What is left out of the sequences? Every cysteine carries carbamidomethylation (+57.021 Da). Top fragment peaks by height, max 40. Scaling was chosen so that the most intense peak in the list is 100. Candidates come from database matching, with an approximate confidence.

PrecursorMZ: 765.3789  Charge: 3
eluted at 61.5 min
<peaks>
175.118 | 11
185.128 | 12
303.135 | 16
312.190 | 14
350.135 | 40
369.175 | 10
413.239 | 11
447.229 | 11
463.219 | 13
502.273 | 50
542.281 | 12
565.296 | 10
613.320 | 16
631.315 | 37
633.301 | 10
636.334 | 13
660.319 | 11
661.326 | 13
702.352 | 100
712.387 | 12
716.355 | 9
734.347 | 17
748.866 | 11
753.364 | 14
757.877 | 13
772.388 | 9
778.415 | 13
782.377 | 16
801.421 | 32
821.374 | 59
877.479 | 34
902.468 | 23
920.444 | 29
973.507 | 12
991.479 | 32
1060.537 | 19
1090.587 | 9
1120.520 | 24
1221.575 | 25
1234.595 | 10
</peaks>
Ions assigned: 175.118 y1 +R | 502.273 y4 +GNK[Formyl] | 631.315 y5 +E | 702.352 y6 +A | 801.421 y7 +V | 902.468 y8 +T | 973.507 y9 +A | 1060.537 y10 +S | 350.135 b3 +GEY | 463.219 b4 +L | 1234.595 b12 | 185.128 internal-AL | 413.239 internal-LDAL
Suggested sequence: GEYLSGSQLDALSATVAEGNK[Formyl]R, uncertain, 40%
Neutral mass: 2293.115 Da

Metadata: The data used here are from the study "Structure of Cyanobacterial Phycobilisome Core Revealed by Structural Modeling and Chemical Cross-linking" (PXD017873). The biological material was derived from Synechocystis sp. PCC 6803 substr. GT-S. The digesting enzyme was trypsin. Data were collected on Q Exactive HF.